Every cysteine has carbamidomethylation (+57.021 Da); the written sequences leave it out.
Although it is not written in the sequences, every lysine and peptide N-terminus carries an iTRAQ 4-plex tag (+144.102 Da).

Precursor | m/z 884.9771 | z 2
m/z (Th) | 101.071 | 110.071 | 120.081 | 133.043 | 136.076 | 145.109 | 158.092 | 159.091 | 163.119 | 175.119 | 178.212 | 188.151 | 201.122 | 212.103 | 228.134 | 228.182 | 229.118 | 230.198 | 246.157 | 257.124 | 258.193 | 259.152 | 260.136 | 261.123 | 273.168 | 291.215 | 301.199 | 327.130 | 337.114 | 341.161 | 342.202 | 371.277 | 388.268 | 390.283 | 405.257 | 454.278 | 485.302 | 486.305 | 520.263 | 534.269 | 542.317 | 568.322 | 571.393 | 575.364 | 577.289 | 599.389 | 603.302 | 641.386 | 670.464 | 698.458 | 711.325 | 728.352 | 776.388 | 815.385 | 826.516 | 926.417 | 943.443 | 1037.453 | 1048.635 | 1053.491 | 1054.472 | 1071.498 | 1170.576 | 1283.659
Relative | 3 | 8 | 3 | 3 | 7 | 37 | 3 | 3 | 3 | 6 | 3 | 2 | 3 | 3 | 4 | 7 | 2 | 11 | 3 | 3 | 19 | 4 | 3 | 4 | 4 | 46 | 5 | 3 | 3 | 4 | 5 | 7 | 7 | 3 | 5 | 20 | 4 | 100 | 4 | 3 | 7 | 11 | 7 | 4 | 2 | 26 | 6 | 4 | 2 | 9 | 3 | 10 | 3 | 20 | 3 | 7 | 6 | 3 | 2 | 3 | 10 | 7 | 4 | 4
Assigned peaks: 291.215: y1 +K; 454.278: y2 +Y; 568.322: y3 +N; 728.352: y4 +C; 815.385: y5 +S; 943.443: y6 +Q; 1071.498: y7 +Q; 1170.576: y8 +V; 1283.659: y9 +L; 258.193: b1 +L; 371.277: b2 +L; 486.305: b3 +D; 599.389: b4 +L; 698.458: b5 +V; 826.516: b6 +Q; 711.325: y4-NH3; 926.417: y6-NH3; 1053.491: y7-H2O; 1054.472: y7-NH3; 230.198: a1; 571.393: a4; 670.464: a5; 201.122: int(LD-CO); 228.134: int(VQ); 229.118: int(LD); 257.124: int(QQ); 342.202: int(LDL); 101.071: immonium Q; 133.043: immonium C(cam); 136.076: immonium Y; 145.109: whole tag
Putative peptide: LLDLVQQSCNYK
Est. probability: 0.99
Monoisotopic mass: 1767.9433 Da | Precursor error: -2.1 ppm | Matched intensity: 76% | Backbone bonds with an ion: 11 of 11 | From protein: NHP2-like protein 1 (Snu13, Q9D0T1) | Location: 22-33 | Taxon: Mus musculus | Observed mass: 1767.940 Da

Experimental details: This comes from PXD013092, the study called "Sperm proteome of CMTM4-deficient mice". The sample comes from Mus musculus. Sample details: material: sperm; itraq mix: Cmtm4 knockout and wild type. The digest was prepared with trypsin. The instrument in this experiment was Q Exactive.